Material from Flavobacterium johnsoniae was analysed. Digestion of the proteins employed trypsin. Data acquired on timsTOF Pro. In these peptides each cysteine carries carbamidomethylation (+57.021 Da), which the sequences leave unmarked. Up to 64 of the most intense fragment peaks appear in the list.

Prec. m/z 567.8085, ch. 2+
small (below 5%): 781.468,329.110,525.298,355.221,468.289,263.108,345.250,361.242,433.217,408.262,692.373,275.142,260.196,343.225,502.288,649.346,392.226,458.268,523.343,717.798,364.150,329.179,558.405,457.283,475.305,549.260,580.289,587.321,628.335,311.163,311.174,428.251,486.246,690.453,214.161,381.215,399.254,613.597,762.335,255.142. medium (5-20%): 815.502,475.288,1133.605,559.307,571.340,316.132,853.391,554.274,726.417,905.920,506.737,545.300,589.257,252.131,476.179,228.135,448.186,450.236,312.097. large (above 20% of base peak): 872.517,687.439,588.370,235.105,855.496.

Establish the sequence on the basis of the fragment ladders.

With a charge of 2+, the precursor at m/z 567.8085 amounts to 1133.602 Da as a neutral molecule.

y ions read from the C-terminal end; the starting point is water plus a proton (19.018):
y2 260.196: +241.178 = a gap consistent with K + L/I
y3 361.242: +101.046 = T
y4 475.288: +114.046 = N
y5 588.370: +113.082 = L/I
y6 687.439: +99.069 = V
y7 815.502: +128.063 = Q
y8 872.517: +57.015 = G
From the final y ion to the full peptide (MH+): 262.09 = a gap consistent with D + F, or M + M

The b ladder begins at 1.007 (a proton) and is read from the N-terminus:
b2 263.108: +262.101 = a gap consistent with D + F, or M + M
b4 448.186: +185.078 = a gap consistent with A + N, or G + Q

Together the steps give <262.101>GQVLNT<241.178>, with each open stretch written as its mass. Mass does not tell L from I, so L stands for either.

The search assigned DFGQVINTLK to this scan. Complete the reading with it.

- DF: calculated 262.095, observed 262.101
- LK: calculated 241.179, observed 241.178
Whole peptide: calculated 1133.608 Da, measured 1133.602.

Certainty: almost certain
Labelled peaks: y8 at 872.52; y6 at 687.44; y5 at 588.37; a2 at 235.11; y8-NH3 at 855.50; y7 at 815.50; y4 at 475.29; p-NH3^2 at 559.31; y5-NH3 at 571.34; int QV at 228.14; b4 at 448.19; b2 at 263.11; y3 at 361.24; y2 at 260.20; y4-NH3 at 458.27; int INT at 329.18; y4-H2O at 457.28; y8-NH3^2 at 428.25; y7-H2O^2 at 399.25